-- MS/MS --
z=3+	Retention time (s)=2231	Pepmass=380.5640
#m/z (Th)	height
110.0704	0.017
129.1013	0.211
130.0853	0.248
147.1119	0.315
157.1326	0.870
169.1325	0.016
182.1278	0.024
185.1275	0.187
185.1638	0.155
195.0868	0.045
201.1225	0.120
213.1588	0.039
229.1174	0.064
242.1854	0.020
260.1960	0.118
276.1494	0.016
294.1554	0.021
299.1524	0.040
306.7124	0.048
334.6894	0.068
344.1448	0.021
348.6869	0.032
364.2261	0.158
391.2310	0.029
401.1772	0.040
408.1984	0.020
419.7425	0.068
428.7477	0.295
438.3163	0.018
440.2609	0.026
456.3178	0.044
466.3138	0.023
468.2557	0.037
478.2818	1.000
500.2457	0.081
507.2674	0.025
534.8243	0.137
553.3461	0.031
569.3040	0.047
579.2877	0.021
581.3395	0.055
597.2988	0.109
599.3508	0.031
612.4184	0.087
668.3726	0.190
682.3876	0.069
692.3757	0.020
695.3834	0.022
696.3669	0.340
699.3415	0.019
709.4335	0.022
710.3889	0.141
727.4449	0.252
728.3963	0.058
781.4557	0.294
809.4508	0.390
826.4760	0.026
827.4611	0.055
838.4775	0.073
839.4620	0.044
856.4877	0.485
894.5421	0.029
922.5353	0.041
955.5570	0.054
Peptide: ALVEDRPVLK
Estimated probability: 0.99
Modified residues: none; Molecular formula: C51H90N14O15; Precursor mass error: -0.7 ppm; Bond coverage: 8 of 9; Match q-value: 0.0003; Order taken from the database: P7-V8
What each peak is: 147.11 is y1 | 260.20 is y2 | 456.32 is y4 | 612.42 is y5 | 306.71 is y5++ | 727.44 is y6 | 364.23 is y6++ | 856.49 is y7 | 428.75 is y7++ | 955.56 is y8 | 478.28 is y8++ | 534.82 is y9++ | 185.13 is b2 | 129.10 is y1-H2O | 130.09 is y1-NH3 | 242.19 is y2-H2O | 709.43 is y6-H2O | 838.48 is y7-H2O | 839.46 is y7-NH3 | 419.74 is y7-H2O++ | 157.13 is a2 | 185.16 is internal LV-CO | 201.12 is internal VE-CO | 213.16 is internal LV | 229.12 is internal VE | 344.14 is internal VED | 401.18 is internal EDR | 466.31 is internal RPVL | 468.26 is internal DRPV | 500.25 is internal VEDR
Probably co-isolated: GHVNVVVIGHVDSGK [z=4] - 195.09 is b2 | 294.16 is b3 | 408.20 is b4 | 507.27 is b5 | 699.34 is y7

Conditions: Species in the dataset: Yarrowia lipolytica and Rhodotorula toruloides. Protein cleavage by trypsin. The method of fragmentation was HCD.